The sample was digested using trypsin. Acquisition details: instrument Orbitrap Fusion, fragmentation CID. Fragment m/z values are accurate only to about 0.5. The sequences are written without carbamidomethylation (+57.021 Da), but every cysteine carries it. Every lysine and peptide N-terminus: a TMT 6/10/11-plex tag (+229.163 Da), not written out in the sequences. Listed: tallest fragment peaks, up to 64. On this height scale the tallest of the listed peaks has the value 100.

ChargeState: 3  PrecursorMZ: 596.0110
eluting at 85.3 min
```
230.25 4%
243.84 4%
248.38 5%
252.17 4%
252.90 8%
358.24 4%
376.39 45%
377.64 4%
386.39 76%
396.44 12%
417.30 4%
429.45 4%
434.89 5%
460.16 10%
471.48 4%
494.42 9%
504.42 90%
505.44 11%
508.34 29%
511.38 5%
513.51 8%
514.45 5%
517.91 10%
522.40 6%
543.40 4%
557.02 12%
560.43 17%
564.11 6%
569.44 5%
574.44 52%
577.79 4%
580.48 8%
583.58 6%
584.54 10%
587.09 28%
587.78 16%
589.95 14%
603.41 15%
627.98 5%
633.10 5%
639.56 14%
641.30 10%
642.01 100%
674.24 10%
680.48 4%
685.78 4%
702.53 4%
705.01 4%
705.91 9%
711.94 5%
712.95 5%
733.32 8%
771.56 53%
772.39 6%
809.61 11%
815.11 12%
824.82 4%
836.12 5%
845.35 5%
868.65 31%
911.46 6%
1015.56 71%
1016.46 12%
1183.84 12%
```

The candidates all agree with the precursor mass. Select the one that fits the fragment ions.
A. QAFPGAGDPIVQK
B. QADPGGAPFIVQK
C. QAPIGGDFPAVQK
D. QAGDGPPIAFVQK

C
Per candidate, the matched b and y ions number 8 for A, 8 for B, 15 for C and 7 for D.

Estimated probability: 99%
Ion assignments:
- y1+, 376.39
- y2+, 504.42
- y2++, 252.90
- y3+, 603.41
- y5+, 771.56
- y5++, 386.39
- y6++, 460.16
- y9++, 574.44
- b1+, 358.24
- b2+, 429.45
- b4+, 639.56
- b7+, 868.65
- b7++, 434.89
- b8+, 1015.56
- b9++, 557.02
- b10+, 1183.84
- b11++, 642.01
- b10-H2O++, 583.58
- b11-H2O++, 633.10
- b12++ or y12-H2O++, 705.91
- y2+ 13C, 505.44
- y5+ 13C, 772.39
- b8+ 13C, 1016.46